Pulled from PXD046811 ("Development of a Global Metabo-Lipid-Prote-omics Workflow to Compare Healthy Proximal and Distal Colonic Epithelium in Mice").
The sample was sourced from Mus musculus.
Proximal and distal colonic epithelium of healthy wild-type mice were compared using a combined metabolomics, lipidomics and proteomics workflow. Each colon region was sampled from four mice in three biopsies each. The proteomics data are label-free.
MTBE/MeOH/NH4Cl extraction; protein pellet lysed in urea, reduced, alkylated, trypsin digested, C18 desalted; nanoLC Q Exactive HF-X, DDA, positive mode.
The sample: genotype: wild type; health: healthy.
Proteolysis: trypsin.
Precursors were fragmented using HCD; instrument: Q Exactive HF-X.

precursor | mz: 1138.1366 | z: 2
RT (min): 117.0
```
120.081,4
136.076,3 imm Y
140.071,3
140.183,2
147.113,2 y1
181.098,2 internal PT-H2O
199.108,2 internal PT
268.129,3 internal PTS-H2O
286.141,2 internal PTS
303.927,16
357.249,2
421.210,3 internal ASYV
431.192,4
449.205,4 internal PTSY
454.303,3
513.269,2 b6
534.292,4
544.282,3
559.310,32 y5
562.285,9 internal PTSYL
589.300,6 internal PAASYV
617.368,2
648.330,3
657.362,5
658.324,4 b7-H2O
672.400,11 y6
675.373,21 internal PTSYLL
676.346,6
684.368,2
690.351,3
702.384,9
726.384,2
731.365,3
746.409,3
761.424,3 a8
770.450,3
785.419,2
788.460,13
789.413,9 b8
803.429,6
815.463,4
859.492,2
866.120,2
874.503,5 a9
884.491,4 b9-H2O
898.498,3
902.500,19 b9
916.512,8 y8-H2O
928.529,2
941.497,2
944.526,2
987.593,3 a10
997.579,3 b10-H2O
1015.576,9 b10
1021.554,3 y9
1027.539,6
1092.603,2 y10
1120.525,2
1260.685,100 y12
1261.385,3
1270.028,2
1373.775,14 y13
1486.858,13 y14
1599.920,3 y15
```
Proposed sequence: AGVPTSYLLIPAASYVLPEVSK
Assignment confidence: good
Runners-up: none
Formula: C107H171N23O31
Mass error: +3.3 ppm
Bond coverage: 10 of 21
Protein match: Translation initiation factor eIF2B subunit delta (Eif2b4, Q61749)
Residues: 380-401
Observed mass: 2274.259 Da
Order taken from the database: A1-S6, P11-A12, S14-V16, P18-S21